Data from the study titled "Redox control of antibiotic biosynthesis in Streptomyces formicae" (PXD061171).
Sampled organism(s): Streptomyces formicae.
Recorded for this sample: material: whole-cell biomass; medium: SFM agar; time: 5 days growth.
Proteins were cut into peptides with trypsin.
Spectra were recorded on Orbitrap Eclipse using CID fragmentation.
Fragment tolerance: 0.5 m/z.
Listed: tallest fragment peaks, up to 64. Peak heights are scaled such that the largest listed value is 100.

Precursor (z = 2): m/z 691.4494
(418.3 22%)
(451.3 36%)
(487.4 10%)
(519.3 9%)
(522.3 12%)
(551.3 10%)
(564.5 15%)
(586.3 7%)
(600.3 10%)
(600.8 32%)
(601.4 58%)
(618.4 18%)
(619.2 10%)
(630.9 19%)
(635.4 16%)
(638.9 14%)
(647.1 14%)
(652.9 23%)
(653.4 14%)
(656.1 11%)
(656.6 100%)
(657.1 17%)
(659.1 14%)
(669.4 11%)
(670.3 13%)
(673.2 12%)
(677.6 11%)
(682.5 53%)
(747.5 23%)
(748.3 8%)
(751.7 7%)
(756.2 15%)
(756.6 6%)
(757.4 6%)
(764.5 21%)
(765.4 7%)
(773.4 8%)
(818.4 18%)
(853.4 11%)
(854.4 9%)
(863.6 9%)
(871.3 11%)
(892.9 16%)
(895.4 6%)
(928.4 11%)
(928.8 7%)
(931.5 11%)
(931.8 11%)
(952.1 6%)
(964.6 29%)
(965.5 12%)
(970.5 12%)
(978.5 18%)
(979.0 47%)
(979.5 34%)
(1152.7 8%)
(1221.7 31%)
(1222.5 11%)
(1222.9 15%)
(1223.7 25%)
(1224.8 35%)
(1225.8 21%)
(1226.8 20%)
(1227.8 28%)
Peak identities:
451.3	y1 +K[TMTpro]
564.5	y2 +L
635.4	y3 +A
764.5	y4 +E
863.6	y5 +V
964.6	y6 +T
418.3	b1 +[TMTpro]-L
519.3	b2 +T
618.4	b3 +V
747.5	b4 +E
818.4	b5 +A
931.5	b6 +L
682.5	p-H2O++
748.3	b4 isotope
765.4	y4 isotope
965.5	y6 isotope
Rank 1: [TMTpro]-LTVEALK[TMTpro], more likely than not; [TMTpro]-ITVEAIK[TMTpro], less likely
Precursor neutral mass: 1380.884 Da